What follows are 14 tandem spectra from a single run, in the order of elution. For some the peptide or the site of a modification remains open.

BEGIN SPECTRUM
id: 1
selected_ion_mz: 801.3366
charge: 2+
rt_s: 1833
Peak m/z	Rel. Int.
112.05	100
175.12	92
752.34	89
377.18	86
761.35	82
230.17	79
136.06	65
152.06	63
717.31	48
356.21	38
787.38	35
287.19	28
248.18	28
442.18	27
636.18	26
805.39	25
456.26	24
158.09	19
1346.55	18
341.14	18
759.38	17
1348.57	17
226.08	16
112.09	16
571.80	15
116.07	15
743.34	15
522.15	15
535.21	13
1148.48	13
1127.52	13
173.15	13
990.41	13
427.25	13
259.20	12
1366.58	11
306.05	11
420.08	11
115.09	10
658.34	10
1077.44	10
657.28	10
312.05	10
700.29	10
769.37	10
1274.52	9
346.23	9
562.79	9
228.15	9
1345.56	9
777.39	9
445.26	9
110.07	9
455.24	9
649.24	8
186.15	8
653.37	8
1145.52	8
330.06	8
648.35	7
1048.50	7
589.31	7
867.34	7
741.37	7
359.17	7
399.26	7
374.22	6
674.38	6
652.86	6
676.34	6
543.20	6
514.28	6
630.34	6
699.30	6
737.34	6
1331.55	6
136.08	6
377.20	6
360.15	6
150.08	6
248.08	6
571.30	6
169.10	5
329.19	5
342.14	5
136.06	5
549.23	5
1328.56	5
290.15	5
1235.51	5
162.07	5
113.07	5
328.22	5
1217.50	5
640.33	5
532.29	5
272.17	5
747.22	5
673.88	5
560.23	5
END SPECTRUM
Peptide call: [+229.1629]-GS[+79.9663]ASGSEPAGDSDR [strong, 90%] / [+229.1629]-GSAS[+79.9663]GSEPAGDSDR [very weak, 5%]
The site of the modification is ambiguous.
Explained intensity: 42%; Organism: Homo sapiens
What each peak is, taking the likeliest candidate:
175.12	y1
290.15	y2
377.18	y3
549.23	y5
717.31	y7
990.41	y10
1077.44	y11
1148.48	y12
287.19	b1
158.09	y1-NH3
359.17	y3-H2O
360.15	y3-NH3
699.30	y7-H2O
700.29	y7-NH3
1217.50	y13-H3PO4
649.24	y13-H2O^2+
356.21	b2-H3PO4
427.25	b3-H3PO4
514.28	b4-H3PO4
571.30	b5-H3PO4
658.34	b6-H3PO4
787.38	b7-H3PO4
867.34	b7-H2O
1127.52	b11-H3PO4
259.20	a1
752.34	parent-H3PO4^2+
341.14	internal PAGD
543.20	internal PAGDSD
112.09	imm(R-NH3)
230.17	intact tag

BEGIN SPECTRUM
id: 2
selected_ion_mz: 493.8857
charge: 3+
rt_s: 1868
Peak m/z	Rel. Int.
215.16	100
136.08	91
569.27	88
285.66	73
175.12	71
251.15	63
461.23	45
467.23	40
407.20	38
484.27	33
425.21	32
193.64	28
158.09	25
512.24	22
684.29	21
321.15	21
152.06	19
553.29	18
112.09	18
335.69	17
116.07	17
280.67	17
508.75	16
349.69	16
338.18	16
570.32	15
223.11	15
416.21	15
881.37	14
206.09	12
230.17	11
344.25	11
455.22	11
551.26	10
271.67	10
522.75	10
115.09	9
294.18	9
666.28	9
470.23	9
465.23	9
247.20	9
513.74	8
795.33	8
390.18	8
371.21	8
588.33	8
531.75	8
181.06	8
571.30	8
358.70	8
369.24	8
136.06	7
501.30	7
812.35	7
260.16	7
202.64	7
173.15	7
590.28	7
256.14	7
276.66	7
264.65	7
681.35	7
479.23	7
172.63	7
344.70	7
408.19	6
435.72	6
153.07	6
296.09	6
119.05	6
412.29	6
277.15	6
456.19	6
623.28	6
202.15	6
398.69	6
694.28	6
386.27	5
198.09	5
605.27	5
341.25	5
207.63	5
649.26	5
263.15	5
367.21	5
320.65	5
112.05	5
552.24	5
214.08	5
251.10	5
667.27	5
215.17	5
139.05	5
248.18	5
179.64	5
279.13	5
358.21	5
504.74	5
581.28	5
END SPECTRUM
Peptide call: [+229.1629]-RDS[+79.9663]QDGSSYR [very strong, 99%]
Explained intensity: 57%; Organism: Homo sapiens
What each peak is:
175.12	y1
338.18	y2
425.21	y3
512.24	y4
569.27	y5
684.29	y6
812.35	y7
386.27	b1
193.64	b1^2+
501.30	b2
251.15	b2^2+
456.19	b5^2+
158.09	y1-NH3
321.15	y2-NH3
407.20	y3-H2O
408.19	y3-NH3
551.26	y5-H2O
552.24	y5-NH3
666.28	y6-H2O
667.27	y6-NH3
795.33	y7-NH3
881.37	y8-H3PO4
484.27	b2-NH3
570.32	b3-H3PO4
285.66	b3-H3PO4^2+
349.69	b4-H3PO4^2+
435.72	b6-H3PO4^2+
479.23	b7-H3PO4^2+
522.75	b8-H3PO4^2+
461.23	parent-H3PO4^3+
223.11	internal SY-CO
251.10	internal SY
112.09	imm(R-NH3)
136.08	imm(Y)
230.17	intact tag

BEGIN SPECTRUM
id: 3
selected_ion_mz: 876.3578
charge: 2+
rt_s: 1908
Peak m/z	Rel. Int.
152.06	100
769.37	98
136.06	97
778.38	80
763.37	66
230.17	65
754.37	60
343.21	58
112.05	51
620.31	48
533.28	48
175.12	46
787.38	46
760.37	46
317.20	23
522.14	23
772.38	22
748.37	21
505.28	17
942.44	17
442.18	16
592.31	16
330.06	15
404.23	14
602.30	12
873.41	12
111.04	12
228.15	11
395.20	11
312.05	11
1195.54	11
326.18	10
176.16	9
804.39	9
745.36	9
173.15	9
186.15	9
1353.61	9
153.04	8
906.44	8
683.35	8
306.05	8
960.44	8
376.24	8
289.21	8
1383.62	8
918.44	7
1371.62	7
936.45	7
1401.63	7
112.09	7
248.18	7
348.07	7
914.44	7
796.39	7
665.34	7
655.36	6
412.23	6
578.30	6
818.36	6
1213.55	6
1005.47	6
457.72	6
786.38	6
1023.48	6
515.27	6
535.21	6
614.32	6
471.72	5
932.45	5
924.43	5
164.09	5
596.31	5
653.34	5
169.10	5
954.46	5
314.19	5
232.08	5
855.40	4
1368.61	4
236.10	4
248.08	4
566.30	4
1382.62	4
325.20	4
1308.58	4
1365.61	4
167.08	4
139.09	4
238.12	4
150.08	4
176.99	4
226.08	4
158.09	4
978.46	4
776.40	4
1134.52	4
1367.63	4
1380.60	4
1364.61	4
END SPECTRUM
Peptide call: [+229.1629]-SSESPSS[+79.9663]SPSS[+79.9663]PAR [moderate, 70%] / [+229.1629]-SSESPS[+79.9663]SSPSS[+79.9663]PAR [very weak, 10%] / [+229.1629]-SSESPSSS[+79.9663]PSS[+79.9663]PAR [very weak, 10%]
The site of the modification is ambiguous.
Organism: Homo sapiens
What each peak is, taking the likeliest candidate:
175.12	y1
343.21	y3
317.20	b1
404.23	b2
533.28	b3
620.31	b4
804.39	b6
158.09	y1-NH3
325.20	y3-H2O
326.18	y3-NH3
412.23	y4-H3PO4
596.31	y6-H3PO4
683.35	y7-H3PO4
515.27	b3-H2O
602.30	b4-H2O
786.38	b6-H2O
873.41	b7-H3PO4
960.44	b8-H3PO4
289.21	a1
376.24	a2
505.28	a3
592.31	a4
776.40	a6
112.09	imm(R-NH3)
230.17	intact tag

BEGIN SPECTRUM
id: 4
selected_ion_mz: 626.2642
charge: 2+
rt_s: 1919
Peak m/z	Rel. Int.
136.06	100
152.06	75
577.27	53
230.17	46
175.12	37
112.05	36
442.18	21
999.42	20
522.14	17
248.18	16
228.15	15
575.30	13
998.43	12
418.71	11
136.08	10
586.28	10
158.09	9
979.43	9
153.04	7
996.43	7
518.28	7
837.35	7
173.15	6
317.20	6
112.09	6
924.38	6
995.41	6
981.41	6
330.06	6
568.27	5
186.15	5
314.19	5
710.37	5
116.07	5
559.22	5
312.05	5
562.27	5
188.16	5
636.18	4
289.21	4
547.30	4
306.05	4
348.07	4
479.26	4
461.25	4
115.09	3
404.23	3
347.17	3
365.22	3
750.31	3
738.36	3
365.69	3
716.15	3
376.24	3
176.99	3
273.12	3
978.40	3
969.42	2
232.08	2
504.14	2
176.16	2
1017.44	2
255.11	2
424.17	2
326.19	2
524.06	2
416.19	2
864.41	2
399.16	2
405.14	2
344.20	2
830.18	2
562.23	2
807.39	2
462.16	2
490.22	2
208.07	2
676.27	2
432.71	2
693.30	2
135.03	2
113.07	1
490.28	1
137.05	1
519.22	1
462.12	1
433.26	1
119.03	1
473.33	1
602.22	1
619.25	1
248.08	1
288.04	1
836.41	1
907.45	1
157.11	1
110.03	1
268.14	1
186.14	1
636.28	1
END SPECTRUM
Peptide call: [+229.1629]-SSGGGYS[+79.9663]GDR [very strong, 99%]
Explained intensity: 33%; Organism: Homo sapiens
What each peak is:
175.12	y1
347.17	y3
317.20	b1
404.23	b2
461.25	b3
518.28	b4
575.30	b5
738.36	b6
157.11	y1-H2O
158.09	y1-NH3
273.12	y2-NH3
416.19	y4-H3PO4
636.28	y6-H3PO4
693.30	y7-H3PO4
750.31	y8-H3PO4
837.35	y9-H3PO4
807.39	b7-H3PO4
864.41	b8-H3PO4
979.43	b9-H3PO4
289.21	a1
376.24	a2
433.26	a3
490.28	a4
547.30	a5
710.37	a6
577.27	parent-H3PO4^2+
112.09	imm(R-NH3)
136.08	imm(Y)
230.17	intact tag

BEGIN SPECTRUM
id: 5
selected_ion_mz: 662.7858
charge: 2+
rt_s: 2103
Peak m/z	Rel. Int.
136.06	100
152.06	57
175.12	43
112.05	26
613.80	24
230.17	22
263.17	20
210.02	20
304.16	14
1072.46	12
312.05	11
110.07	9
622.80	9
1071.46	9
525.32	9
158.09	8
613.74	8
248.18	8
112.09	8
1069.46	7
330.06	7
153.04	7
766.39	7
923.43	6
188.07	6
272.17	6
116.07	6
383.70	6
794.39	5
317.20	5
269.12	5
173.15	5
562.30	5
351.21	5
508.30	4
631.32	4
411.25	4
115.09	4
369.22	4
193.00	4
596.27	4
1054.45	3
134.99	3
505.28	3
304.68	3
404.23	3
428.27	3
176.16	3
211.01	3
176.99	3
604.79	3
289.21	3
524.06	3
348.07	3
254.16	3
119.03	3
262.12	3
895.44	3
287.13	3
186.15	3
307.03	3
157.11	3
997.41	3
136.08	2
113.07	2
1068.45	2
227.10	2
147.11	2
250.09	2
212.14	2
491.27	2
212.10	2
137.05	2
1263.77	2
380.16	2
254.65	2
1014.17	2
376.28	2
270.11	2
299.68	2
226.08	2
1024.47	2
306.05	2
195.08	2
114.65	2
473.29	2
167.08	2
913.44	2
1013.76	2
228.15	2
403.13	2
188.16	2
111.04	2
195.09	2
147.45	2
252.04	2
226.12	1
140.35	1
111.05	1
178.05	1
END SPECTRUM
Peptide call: [+229.1629]-SSTGS[+79.9663]YEER [very strong, 99%]
Explained intensity: 25%; Organism: Homo sapiens
What each peak is:
175.12	y1
304.16	y2
596.27	y4
317.20	b1
404.23	b2
505.28	b3
562.30	b4
157.11	y1-H2O
158.09	y1-NH3
287.13	y2-NH3
631.32	b5-H3PO4
794.39	b6-H3PO4
923.43	b7-H3PO4
289.21	a1
613.80	parent-H3PO4^2+
112.09	imm(R-NH3)
136.08	imm(Y)
230.17	intact tag

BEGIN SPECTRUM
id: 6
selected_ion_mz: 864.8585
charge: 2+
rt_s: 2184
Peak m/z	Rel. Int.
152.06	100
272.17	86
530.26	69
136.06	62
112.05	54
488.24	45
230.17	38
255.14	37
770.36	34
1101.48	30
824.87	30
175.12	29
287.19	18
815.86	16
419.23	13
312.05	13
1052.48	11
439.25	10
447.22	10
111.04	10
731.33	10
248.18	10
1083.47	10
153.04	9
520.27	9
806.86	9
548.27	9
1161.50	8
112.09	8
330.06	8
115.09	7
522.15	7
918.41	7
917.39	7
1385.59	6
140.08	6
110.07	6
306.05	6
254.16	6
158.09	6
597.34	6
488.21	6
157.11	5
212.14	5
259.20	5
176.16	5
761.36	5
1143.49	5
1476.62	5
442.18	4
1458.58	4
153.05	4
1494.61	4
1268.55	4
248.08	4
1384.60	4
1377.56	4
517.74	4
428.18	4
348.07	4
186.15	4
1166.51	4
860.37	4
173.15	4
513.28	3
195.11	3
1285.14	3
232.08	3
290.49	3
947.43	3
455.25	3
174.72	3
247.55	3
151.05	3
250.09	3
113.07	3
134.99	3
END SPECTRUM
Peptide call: [+229.1629]-GC[+57.0215]T[+79.9663]PSGEGADSEPR [strong, 95%]
Explained intensity: 45%; Organism: Homo sapiens
What each peak is:
175.12	y1
272.17	y2
488.24	y4
731.33	y7
860.37	y8
917.39	y9
1101.48	y11
287.19	b1
447.22	b2
157.11	y1-H2O
158.09	y1-NH3
254.16	y2-H2O
255.14	y2-NH3
1083.47	y11-H2O
530.26	b3-H3PO4
1143.49	b10-H3PO4
259.20	a1
419.23	a2
815.86	parent-H3PO4^2+
428.18	internal PSGEG
112.09	imm(R-NH3)
230.17	intact tag

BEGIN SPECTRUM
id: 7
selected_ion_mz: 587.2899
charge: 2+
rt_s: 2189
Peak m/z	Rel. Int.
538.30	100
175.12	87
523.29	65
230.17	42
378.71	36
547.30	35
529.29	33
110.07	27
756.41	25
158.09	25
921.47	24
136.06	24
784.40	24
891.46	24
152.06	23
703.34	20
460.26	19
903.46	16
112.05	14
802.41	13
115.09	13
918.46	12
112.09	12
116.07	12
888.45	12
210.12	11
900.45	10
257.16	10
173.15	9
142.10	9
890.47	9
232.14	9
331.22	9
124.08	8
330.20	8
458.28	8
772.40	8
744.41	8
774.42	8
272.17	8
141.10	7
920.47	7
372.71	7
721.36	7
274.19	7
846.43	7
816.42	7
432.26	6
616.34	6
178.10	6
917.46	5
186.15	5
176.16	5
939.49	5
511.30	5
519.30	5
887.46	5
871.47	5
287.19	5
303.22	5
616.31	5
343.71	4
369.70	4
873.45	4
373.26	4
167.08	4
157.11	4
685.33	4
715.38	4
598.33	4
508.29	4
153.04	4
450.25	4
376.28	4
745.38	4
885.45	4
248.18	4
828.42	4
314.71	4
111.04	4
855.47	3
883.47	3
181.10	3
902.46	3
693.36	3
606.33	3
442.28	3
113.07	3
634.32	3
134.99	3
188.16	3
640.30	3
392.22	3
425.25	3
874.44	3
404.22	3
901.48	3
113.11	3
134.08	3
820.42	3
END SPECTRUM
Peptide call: [+229.1629]-TESSS[+79.9663]VVR [strong, 95%]
Explained intensity: 35%; Organism: Homo sapiens
What each peak is:
175.12	y1
274.19	y2
373.26	y3
331.22	b1
460.26	b2
634.32	b4
157.11	y1-H2O
158.09	y1-NH3
257.16	y2-NH3
442.28	y4-H3PO4
616.34	y6-H3PO4
745.38	y7-H3PO4
616.31	b4-H2O
703.34	b5-H3PO4
802.41	b6-H3PO4
901.48	b7-H3PO4
303.22	a1
432.26	a2
519.30	a3
606.33	a4
538.30	parent-H3PO4^2+
112.09	imm(R-NH3)
230.17	intact tag

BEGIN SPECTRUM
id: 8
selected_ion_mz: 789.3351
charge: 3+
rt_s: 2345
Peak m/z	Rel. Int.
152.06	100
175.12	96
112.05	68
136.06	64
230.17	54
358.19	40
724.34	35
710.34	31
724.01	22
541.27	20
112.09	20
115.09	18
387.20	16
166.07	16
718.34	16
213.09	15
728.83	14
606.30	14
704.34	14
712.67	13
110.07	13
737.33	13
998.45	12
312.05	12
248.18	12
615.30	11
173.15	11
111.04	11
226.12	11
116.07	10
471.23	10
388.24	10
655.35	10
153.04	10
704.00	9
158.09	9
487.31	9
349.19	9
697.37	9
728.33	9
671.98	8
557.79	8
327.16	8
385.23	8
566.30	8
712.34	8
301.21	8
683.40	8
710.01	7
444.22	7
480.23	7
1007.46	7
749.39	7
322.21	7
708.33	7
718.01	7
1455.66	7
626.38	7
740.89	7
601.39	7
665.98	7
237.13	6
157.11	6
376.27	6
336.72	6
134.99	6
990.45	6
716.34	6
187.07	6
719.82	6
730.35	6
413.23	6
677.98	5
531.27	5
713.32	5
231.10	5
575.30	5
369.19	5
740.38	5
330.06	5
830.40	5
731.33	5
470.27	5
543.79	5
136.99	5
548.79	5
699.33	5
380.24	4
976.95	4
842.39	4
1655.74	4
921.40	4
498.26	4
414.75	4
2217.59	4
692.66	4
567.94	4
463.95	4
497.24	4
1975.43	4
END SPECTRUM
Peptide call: [+229.1629]-ASVRGS[+79.9663]SEEDEDART[+79.9663]PDR [strong, 85%] / [+229.1629]-ASVRGSS[+79.9663]EEDEDART[+79.9663]PDR [very weak, 10%]
The site of the modification is ambiguous.
Explained intensity: 26%; Organism: Homo sapiens
What each peak is, taking the likeliest candidate:
175.12	y1
387.20	y3
301.21	b1
388.24	b2
487.31	b3
322.21	b4^2+
157.11	y1-H2O
158.09	y1-NH3
369.19	y3-H2O
697.37	y6-H3PO4
349.19	y6-H3PO4^2+
471.23	y8-H3PO4^2+
626.38	b4-NH3
683.40	b5-NH3
385.23	b6-H3PO4^2+
557.79	b9-H3PO4^2+
615.30	b10-H3PO4^2+
737.33	b12-H3PO4^2+
112.09	imm(R-NH3)
230.17	intact tag

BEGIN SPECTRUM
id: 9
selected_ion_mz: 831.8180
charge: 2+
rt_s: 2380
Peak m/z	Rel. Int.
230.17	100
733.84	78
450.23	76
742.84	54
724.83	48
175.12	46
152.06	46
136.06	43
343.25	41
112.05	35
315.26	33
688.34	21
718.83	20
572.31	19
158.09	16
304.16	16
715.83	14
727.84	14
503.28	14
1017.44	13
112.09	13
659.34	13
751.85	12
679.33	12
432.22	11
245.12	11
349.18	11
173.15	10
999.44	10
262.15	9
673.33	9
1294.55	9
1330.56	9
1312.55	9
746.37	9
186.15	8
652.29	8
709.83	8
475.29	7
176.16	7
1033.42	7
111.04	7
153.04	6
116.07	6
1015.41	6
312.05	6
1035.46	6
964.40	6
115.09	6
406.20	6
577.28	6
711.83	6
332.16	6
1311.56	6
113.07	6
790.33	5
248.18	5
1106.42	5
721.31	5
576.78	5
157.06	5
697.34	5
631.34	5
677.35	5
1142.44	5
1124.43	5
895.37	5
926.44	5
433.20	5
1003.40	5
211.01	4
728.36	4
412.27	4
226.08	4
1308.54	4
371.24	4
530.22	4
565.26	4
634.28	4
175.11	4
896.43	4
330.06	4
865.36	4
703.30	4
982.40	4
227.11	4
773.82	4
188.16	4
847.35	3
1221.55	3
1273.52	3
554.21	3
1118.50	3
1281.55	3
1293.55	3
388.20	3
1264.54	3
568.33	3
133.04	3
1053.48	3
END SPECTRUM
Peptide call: [+229.1629]-LC[+57.0215]S[+79.9663]SSS[+79.9663]SDTSSR [strong, 85%] / [+229.1629]-LC[+57.0215]SSS[+79.9663]S[+79.9663]SDTSSR [very weak, 10%] / [+229.1629]-LC[+57.0215]S[+79.9663]SSSS[+79.9663]DTSSR [very weak, 5%]
The site of the modification is ambiguous.
Explained intensity: 38%; Organism: Homo sapiens
What each peak is, taking the likeliest candidate:
175.12	y1
262.15	y2
349.18	y3
450.23	y4
565.26	y5
652.29	y6
343.25	b1
503.28	b2
158.09	y1-NH3
245.12	y2-NH3
332.16	y3-NH3
432.22	y4-H2O
433.20	y4-NH3
634.28	y6-H2O
721.31	y7-H3PO4
895.37	y9-H3PO4
572.31	b3-H3PO4
659.34	b4-H3PO4
746.37	b5-H3PO4
315.26	a1
475.29	a2
112.09	imm(R-NH3)
133.04	imm(C(cam))
230.17	intact tag

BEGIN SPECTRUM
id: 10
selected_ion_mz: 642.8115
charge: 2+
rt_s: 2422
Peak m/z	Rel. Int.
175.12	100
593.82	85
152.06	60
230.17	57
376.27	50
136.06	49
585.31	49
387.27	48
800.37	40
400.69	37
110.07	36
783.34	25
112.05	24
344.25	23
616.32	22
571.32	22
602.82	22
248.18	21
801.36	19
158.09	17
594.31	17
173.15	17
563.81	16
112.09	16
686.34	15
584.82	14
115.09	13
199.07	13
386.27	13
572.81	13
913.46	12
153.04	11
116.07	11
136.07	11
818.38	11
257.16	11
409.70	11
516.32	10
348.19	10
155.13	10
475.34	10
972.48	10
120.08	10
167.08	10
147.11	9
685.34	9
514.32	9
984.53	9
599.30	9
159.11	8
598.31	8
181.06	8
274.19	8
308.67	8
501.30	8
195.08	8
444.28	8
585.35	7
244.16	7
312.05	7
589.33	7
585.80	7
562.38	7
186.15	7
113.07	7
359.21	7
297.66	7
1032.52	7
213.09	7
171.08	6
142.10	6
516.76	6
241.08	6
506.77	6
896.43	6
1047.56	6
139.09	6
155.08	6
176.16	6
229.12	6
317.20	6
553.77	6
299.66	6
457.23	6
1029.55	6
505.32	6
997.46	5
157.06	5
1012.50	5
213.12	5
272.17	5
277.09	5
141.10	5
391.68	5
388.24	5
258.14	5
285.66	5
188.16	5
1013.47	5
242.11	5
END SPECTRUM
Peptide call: [+229.1629]-RDDS[+79.9663]DLVR [very strong, 99%]
Explained intensity: 37%; Organism: Homo sapiens
What each peak is:
175.12	y1
274.19	y2
387.27	y3
386.27	b1
501.30	b2
616.32	b3
158.09	y1-NH3
257.16	y2-NH3
571.32	y5-H3PO4
686.34	y6-H3PO4
598.31	b3-H2O
599.30	b3-NH3
685.34	b4-H3PO4
800.37	b5-H3PO4
400.69	b5-H3PO4^2+
913.46	b6-H3PO4
457.23	b6-H3PO4^2+
506.77	b7-H3PO4^2+
593.82	parent-H3PO4^2+
112.09	imm(R-NH3)
230.17	intact tag

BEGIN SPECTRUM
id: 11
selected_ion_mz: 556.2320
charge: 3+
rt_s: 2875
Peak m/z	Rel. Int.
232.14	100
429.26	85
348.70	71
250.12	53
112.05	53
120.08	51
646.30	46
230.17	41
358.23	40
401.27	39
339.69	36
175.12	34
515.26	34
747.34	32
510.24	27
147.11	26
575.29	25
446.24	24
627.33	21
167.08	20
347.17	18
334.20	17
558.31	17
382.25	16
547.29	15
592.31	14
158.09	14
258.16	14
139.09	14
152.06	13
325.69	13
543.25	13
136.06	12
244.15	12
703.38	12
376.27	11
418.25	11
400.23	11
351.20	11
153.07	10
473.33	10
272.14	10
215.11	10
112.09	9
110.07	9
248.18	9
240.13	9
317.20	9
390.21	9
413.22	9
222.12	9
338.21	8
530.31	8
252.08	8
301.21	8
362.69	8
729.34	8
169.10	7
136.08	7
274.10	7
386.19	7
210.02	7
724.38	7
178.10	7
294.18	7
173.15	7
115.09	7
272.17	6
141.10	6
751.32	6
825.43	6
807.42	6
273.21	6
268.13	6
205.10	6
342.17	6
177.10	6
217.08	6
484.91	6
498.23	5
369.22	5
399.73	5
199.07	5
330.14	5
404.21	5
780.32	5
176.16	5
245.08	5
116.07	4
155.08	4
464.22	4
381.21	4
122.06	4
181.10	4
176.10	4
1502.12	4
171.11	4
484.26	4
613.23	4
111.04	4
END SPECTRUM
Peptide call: [+229.1629]-AGAES[+79.9663]PTMS[+79.9663]VDGR [very strong, 99%]
Explained intensity: 39%; Organism: Homo sapiens
What each peak is:
175.12	y1
232.14	y2
347.17	y3
613.23	y5
301.21	b1
358.23	b2
429.26	b3
558.31	b4
158.09	y1-NH3
215.11	y2-NH3
330.14	y3-NH3
515.26	y5-H3PO4
646.30	y6-H3PO4
747.34	y7-H3PO4
627.33	b5-H3PO4
724.38	b6-H3PO4
825.43	b7-H3PO4
273.21	a1
401.27	a3
530.31	a4
112.09	imm(R-NH3)
230.17	intact tag

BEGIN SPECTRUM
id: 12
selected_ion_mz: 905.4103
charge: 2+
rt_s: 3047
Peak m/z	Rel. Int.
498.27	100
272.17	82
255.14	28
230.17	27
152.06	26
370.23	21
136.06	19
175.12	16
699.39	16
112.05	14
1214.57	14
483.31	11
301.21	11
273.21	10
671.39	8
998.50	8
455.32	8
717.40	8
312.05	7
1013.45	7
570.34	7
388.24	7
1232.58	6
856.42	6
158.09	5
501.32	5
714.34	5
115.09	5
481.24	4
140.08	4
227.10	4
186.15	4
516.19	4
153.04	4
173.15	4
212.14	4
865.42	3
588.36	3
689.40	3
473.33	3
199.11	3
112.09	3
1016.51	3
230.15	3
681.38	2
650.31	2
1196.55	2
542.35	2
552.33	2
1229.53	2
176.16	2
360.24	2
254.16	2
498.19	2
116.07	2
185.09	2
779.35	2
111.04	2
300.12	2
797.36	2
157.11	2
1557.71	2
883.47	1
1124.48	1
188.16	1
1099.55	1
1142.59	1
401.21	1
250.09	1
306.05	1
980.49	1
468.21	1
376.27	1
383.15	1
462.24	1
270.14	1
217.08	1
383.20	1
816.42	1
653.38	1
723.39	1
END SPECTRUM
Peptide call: [+229.1629]-AS[+79.9663]ISEPSDTDPEPR [strong, 90%] / [+229.1629]-ASIS[+79.9663]EPSDTDPEPR [very weak, 5%]
The site of the modification is ambiguous.
Explained intensity: 69%; Organism: Homo sapiens
What each peak is, taking the likeliest candidate:
175.12	y1
272.17	y2
401.21	y3
498.27	y4
714.34	y6
1013.45	y9
1229.53	y11
301.21	b1
468.21	b2
797.36	b5
157.11	y1-H2O
158.09	y1-NH3
254.16	y2-H2O
255.14	y2-NH3
383.20	y3-H2O
481.24	y4-NH3
1124.48	y10-H2O
370.23	b2-H3PO4
483.31	b3-H3PO4
570.34	b4-H3PO4
650.31	b4-H2O
699.39	b5-H3PO4
779.35	b5-H2O
883.47	b7-H3PO4
998.50	b8-H3PO4
1099.55	b9-H3PO4
1214.57	b10-H3PO4
273.21	a1
856.42	parent-H3PO4^2+
185.09	internal PS
199.11	internal EP-CO
217.08	internal SE
227.10	internal EP
300.12	internal PSD
516.19	internal PSDTD
112.09	imm(R-NH3)
230.17	intact tag

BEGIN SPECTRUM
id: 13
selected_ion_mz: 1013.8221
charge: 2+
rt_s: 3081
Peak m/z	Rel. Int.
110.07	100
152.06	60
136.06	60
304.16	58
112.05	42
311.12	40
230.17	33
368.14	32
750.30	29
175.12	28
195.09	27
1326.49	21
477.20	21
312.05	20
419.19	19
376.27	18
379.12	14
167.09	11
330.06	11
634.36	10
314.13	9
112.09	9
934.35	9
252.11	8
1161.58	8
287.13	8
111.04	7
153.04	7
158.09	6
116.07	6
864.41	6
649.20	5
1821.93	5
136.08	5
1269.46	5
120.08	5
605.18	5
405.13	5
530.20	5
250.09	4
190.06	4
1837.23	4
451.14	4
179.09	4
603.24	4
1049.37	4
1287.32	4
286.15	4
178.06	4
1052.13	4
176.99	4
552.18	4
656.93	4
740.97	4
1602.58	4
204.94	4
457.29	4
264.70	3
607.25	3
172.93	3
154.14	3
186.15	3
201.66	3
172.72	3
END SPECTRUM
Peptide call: [+42.0106]-MHGHGGY[+79.9663]DSDFS[+79.9663]DDER [weak, 60%] / [+42.0106]-MHGHGGYDS[+79.9663]DFS[+79.9663]DDER [very weak, 30%]
The site of the modification is ambiguous.
Organism: Homo sapiens
What each peak is, taking the likeliest candidate:
175.12	y1
304.16	y2
419.19	y3
311.12	b2
368.14	b3
158.09	y1-NH3
286.15	y2-H2O
287.13	y2-NH3
603.24	y5-H3PO4
750.30	y6-H3PO4
252.11	internal GHG
110.07	imm(H)
112.09	imm(R-NH3)
120.08	imm(F)
136.08	imm(Y)

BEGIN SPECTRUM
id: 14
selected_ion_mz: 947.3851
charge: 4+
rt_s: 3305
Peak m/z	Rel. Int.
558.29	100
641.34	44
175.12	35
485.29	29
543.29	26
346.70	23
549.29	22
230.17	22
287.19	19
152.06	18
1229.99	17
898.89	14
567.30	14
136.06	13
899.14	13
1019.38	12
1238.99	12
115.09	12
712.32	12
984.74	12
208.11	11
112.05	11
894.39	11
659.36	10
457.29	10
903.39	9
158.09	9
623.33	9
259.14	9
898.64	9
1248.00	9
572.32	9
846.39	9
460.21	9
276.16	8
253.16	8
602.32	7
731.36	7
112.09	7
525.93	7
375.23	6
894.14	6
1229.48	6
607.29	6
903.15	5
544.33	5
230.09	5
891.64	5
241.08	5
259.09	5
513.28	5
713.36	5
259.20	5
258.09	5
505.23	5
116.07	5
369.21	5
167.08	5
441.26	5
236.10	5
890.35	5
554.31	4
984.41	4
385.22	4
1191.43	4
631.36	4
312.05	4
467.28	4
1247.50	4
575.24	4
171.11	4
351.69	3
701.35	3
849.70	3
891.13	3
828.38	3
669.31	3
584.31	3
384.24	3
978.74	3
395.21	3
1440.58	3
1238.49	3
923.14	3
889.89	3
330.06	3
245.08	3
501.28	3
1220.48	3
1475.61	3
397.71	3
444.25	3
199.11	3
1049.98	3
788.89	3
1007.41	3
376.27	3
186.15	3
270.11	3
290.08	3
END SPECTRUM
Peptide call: [+229.1629]-GPTSS[+79.9663]PC[+57.0215]EEEGDEGEEDRTSDLRDEASS[+79.9663]VTR [very weak, 35%] / [+229.1629]-GPTSSPC[+57.0215]EEEGDEGEEDRT[+79.9663]SDLRDEASS[+79.9663]VTR [very weak, 15%] / [+229.1629]-GPTSSPC[+57.0215]EEEGDEGEEDRTS[+79.9663]DLRDEASS[+79.9663]VTR [very weak, 15%] / [+229.1629]-GPTSS[+79.9663]PC[+57.0215]EEEGDEGEEDRTSDLRDEAS[+79.9663]SVTR [very weak, 15%]
The site of the modification is ambiguous.
Organism: Homo sapiens
What each peak is, taking the likeliest candidate:
175.12	y1
276.16	y2
375.23	y3
894.39	y15^2+
287.19	b1
384.24	b2
485.29	b3
572.32	b4
158.09	y1-NH3
259.14	y2-NH3
444.25	y4-H3PO4
602.32	y6-H3PO4
731.36	y7-H3PO4
846.39	y8-H3PO4
558.29	y10-H3PO4^2+
1475.61	y26-H3PO4^2+
467.28	b3-H2O
554.31	b4-H2O
641.34	b5-H3PO4
1238.49	b21-H3PO4^2+
259.20	a1
457.29	a3
544.33	a4
171.11	internal PT-CO
199.11	internal PT
230.09	internal PC[+57.0215]-CO
241.08	internal EE-H2O
245.08	internal DE
258.09	internal PC[+57.0215]
259.09	internal EE
290.08	internal C[+57.0215]E
385.22	internal DLR
460.21	internal DRTS
112.09	imm(R-NH3)
230.17	intact tag

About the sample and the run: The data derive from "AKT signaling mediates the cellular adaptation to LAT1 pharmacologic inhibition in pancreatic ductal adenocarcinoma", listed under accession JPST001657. Sample origin: Homo sapiens. Protease: trypsin. Recorded on Q Exactive.